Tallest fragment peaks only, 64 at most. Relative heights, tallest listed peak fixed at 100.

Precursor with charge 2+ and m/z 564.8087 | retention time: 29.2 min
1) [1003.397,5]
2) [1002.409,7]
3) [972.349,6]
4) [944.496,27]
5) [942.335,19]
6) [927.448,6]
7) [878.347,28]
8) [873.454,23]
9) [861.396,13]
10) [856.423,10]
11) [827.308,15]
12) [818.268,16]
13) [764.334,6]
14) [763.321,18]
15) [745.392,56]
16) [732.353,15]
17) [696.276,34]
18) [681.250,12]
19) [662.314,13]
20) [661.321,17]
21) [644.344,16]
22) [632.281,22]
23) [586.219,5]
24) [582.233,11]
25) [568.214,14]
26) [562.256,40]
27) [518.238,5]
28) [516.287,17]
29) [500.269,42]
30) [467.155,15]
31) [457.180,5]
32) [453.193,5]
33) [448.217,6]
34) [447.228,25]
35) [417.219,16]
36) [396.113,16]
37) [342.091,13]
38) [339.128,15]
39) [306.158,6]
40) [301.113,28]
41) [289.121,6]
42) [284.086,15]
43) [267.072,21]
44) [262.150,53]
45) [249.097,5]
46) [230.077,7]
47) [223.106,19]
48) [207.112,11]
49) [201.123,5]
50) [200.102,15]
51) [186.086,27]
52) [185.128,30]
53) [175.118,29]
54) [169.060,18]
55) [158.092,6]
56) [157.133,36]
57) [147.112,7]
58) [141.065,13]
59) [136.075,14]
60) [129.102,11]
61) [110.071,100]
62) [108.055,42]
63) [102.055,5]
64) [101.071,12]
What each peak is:
mz,ion
175.118,y1
417.219,y3
516.287,y4
644.344,y5
745.392,y6
873.454,y7
944.496,y8
185.128,b2
158.092,y1-NH3
856.423,y7-NH3
157.133,a2
101.071,imm Q
Call: ALAQTQVNQR (confidence 0.99)
Modifications: none | Formula: C46H81N17O16 | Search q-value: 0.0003 | Species: Vibrio cholerae | Stretches of unproven order: A1-L2, N8-Q9

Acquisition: Organism(s): Vibrio cholerae O1 biovar El Tor str. N16961. The sample: material: cell lysate immunoprecipitate; genotype: wild type with empty vector control; treatment: anti-FLAG pull-down; medium: LB; time: mid-log phase. Proteolytic enzyme: trypsin. Instrument = Q Exactive Plus; fragmentation = HCD.